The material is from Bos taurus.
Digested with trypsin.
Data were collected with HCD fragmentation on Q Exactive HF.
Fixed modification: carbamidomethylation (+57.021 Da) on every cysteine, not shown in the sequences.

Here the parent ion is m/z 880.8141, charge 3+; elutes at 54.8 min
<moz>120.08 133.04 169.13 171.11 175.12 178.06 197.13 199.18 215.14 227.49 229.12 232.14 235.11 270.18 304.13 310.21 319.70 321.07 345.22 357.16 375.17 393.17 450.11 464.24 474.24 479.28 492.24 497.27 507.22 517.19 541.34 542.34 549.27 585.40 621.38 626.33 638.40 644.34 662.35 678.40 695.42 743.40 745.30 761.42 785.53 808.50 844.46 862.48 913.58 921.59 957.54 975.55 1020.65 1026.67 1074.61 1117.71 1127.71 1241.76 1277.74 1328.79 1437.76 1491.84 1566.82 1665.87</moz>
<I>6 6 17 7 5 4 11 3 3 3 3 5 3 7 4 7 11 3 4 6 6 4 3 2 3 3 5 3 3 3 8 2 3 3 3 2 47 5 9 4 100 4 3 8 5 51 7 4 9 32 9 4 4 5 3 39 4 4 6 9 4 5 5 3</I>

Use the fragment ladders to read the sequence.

Precursor: m/z 880.8141; charge: 3+; neutral mass: 2639.420 Da.

From the C-terminus, the y series, with water plus one proton (19.018) as its origin:
y1 175.12: +156.10 = R
y2 232.14: +57.02 = G
y3 345.22: +113.08 = L/I
y5 541.34: +196.12 = perhaps P + V (order unknown)
y6 638.40: +97.06 = P
y7 695.42: +57.02 = G
y8 808.50: +113.08 = L/I
y9 921.59: +113.09 = L/I
y10 1020.65: +99.06 = V
y11 1117.71: +97.06 = P
y12 1277.74: +160.03 = C(+57.02)
y13 1437.76: +160.02 = C(+57.02)
y14 1566.82: +129.06 = E
What remains between the final y ion and the whole peptide (MH+)? 1073.61 = unidentified residues

b-ion ladder, read starting at the N-terminus, from a single proton (1.007):
b(n) 393.17: +392.16 = unidentified residues
b(n) 492.24: +99.07 = V
b(n) 549.27: +57.03 = G
b(n) 662.35: +113.08 = L/I
b(n) 761.42: +99.07 = V
b(n) 975.55: +214.13 = perhaps L/I + T (order unknown)
b(n) 1074.61: +99.06 = V

Result: [392.16 Da]VGLV[214.13 Da]VECCPVLLGP[196.12 Da]LGR, incomplete where a mass is shown. Leu and Ile weigh the same, so both are written L.

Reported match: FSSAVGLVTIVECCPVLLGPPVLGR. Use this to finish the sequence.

The gap of 392.16 is FSSA, calculated 392.170.
The gap of 214.13 is TI, calculated 214.132.
The gap of 196.12 is PV, calculated 196.121.
The peptide's calculated mass is 2639.418 Da.

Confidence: firm, 99%
Ion assignments:
y7 695.42
y8 808.50
y6 638.40
y11 1117.71
y9 921.59
PV-CO internal 169.13
PV internal 197.13
y6++ 319.70
b7 662.35
b10-H2O 957.54
b8 761.42
y5 541.34
AV internal 171.11
VGL internal 270.18
PVL internal 310.21
b9-H2O 844.46
y12 1277.74
immonium F 120.08
immonium C(cam) 133.04
CPV internal 357.16
b4-H2O 375.17
b7-H2O 644.34
b5 492.24
y2 232.14
y1 175.12
y14 1566.82
b8-H2O 743.40
b10 975.55
y10 1020.65
y13 1437.76
b3-H2O 304.13
y7-NH3 678.40
b4 393.17
y3 345.22
CC internal 321.07
b11 1074.61
y6-NH3 621.38
y15 1665.87
CCPV internal 517.19
VE internal 229.12
b5-H2O 474.24
ECC internal 450.11
b6 549.27
TI internal 215.14